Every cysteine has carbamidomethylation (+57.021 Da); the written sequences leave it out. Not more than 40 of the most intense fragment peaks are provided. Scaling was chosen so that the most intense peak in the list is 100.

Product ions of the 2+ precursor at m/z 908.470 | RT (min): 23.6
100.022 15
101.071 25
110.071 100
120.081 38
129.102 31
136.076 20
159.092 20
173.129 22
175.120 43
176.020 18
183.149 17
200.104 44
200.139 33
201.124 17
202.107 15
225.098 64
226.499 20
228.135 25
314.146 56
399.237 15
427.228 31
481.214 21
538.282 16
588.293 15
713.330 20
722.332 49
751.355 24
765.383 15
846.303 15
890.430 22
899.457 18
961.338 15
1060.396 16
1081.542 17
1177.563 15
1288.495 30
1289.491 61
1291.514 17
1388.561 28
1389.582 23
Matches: {"HSVTEYIFEAHEIIK": "60%"}
Neutral mass: 1814.925 Da
Ions assigned:
110.071	H immonium
120.081	F immonium
129.102	y1-H2O
136.076	Y immonium
225.098	b2
713.330	b12-H2O++
722.332	b12++
899.457	precursor-H2O++
1177.563	b10

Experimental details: Species: Saccharomyces cerevisiae. Sample conditions: strain: W303 background; material: cell extract immunoprecipitate; time: mid S-phase; extract: IgG immunoprecipitation, gel lane cut into 40 slices. The protease here was trypsin. Instrument used: Orbitrap Exploris 480.